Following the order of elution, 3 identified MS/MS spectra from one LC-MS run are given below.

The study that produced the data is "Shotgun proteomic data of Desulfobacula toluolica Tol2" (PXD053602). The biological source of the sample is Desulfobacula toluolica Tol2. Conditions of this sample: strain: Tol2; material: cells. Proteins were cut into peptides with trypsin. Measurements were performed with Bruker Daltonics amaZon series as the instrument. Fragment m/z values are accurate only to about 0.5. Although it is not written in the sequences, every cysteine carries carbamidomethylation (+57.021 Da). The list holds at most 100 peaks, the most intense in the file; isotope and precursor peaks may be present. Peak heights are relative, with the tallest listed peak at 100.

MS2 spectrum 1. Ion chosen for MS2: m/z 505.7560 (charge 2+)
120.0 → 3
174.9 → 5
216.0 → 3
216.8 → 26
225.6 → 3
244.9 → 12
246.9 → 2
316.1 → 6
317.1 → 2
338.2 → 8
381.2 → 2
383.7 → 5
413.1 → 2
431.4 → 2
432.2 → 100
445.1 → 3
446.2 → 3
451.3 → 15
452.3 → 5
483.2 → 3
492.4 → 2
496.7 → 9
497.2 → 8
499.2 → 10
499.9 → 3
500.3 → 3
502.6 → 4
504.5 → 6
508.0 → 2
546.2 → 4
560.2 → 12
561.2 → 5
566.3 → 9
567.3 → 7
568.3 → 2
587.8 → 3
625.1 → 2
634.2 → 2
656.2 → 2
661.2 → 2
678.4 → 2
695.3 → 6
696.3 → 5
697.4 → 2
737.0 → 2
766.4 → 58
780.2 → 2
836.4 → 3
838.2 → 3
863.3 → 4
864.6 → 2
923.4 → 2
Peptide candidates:
1. FPAEDLYR (99%)
Mass error: +10.4 ppm; Bonds covered: 7 of 7; Observed mass: 1009.497 Da
Annotated peaks: 432.2: y7(2+) | 766.4: y6 | 451.3: y3 | 560.2: b5 | 566.3: y4 | 496.7: precursor-H2O(2+) | 338.2: y2 | 695.3: y5 | 316.1: b3 | 561.2: b5 13C | 452.3: y3 13C | 383.7: y6(2+) | 863.3: y7 | 836.4: b7 | 445.1: b4

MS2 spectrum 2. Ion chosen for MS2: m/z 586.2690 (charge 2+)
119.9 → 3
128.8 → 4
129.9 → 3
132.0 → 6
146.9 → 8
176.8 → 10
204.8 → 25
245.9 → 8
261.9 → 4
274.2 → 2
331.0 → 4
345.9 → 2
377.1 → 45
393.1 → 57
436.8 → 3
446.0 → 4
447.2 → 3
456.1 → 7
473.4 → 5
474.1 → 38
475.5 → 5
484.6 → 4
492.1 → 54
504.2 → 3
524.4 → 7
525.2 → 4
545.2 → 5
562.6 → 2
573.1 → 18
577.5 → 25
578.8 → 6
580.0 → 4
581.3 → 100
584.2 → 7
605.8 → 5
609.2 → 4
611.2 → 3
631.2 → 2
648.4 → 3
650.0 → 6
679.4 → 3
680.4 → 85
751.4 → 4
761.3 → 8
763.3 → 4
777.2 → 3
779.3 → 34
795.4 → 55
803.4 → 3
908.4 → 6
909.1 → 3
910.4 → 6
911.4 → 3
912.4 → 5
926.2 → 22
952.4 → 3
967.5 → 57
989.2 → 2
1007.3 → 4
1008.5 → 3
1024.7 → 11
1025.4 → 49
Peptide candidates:
1. FGGDDVGMFVK (99%)
Mass error: -12.4 ppm; Bonds covered: 10 of 10; Observed mass: 1170.523 Da
Annotated peaks: 581.3: y5 | 680.4: y6 | 967.5: y9 | 393.1: y3 | 795.4: y7 | 492.1: b5 | 1025.4: b10 | 377.1: b4 | 474.1: b5-H2O | 779.3: b8 | 577.5: precursor-H2O(2+) | 204.8: b2 | 926.2: b9 | 573.1: b6-H2O | 1024.7: y10 | 761.3: b8-H2O | 524.4: y4 | 908.4: b9-H2O | 910.4: y8 | 648.4: b7 | 911.4: y8 13C

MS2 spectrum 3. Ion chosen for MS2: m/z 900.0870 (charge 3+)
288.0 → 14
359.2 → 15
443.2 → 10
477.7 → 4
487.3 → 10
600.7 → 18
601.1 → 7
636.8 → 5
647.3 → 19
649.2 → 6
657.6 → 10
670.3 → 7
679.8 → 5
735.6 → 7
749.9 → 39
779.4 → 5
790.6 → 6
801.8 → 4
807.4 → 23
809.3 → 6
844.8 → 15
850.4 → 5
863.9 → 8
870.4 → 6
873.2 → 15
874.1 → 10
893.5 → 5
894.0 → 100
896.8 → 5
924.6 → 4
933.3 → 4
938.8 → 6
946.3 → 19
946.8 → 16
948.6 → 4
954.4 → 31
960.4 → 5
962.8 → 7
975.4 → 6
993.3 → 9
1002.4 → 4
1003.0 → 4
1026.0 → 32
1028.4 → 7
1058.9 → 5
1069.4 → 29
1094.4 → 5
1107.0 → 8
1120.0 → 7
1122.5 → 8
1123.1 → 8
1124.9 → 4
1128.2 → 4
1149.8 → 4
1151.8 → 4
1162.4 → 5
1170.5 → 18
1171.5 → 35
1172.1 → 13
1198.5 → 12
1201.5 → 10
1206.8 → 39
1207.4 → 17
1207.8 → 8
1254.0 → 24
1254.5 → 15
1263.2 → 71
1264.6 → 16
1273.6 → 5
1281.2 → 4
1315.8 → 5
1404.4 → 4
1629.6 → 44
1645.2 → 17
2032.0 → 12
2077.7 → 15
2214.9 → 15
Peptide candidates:
1. IDIDPTKVEMGWIMDFCCQALR (99%)
Mass error: -1.2 ppm; Bonds covered: 10 of 21; Observed mass: 2697.239 Da
Annotated peaks: 894.0: precursor-H2O(3+) | 749.9: b13(2+) | 954.4: y7 | 1069.4: y8 | 1254.0: b21-NH3(2+) or b21-H2O(2+) | 807.4: y6 | 647.3: y5 | 946.3: b16(2+) | 1170.5: b19(2+) | 600.7: b11(2+) or y9(2+) | 844.8: y13(2+) | 359.2: y3 | 873.2: b15(2+) | 288.0: y2 | 487.3: y4 | 657.6: y10(2+) | 863.9: b15-H2O(2+) | 477.7: y7(2+)